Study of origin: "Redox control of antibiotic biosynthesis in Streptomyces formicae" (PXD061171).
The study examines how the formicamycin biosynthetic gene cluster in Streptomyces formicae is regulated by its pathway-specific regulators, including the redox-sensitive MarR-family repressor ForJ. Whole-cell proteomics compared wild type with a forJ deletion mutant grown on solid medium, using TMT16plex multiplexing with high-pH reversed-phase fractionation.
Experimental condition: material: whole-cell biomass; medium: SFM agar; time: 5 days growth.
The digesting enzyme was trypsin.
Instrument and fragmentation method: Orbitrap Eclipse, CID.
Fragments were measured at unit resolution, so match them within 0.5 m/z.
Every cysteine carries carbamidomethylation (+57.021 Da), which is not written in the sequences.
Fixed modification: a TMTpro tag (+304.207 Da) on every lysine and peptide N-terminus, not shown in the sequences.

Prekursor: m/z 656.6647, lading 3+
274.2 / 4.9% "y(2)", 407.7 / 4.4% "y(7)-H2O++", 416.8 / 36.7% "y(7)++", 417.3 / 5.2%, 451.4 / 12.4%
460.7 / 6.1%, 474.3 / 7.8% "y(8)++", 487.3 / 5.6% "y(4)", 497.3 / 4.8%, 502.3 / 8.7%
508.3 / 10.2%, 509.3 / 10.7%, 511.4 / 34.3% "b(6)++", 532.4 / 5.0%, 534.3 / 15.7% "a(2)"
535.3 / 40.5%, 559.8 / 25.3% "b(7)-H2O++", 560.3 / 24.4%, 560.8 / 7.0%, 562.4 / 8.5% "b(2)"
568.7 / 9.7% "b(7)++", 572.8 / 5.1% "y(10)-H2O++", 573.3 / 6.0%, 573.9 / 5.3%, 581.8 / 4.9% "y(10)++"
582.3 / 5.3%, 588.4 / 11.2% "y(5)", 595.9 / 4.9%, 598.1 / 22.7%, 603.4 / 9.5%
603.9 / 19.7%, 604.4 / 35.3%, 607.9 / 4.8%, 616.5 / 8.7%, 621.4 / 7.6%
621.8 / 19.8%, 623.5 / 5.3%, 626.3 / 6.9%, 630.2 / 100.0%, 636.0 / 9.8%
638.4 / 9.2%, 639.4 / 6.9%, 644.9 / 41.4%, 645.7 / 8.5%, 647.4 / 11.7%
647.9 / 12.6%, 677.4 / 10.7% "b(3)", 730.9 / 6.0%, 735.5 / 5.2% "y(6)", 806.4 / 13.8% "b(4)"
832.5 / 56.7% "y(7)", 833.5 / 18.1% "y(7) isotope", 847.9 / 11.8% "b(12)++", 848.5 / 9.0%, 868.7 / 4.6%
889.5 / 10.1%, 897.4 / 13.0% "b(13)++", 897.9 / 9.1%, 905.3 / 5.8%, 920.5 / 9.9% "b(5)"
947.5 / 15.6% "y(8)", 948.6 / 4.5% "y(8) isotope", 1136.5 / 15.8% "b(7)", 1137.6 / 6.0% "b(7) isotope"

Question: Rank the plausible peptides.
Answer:
#1 AWDENTDPFTNVVR, probability 99%

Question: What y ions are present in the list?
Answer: y2, y4, y5, y6, y7, y8 and y10.

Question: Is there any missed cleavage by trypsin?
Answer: No missed cleavages.

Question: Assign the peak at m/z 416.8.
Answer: That's y(7)++ at m/z 416.8, in other words the last 7 residues (PFTNVVR), charge 2+.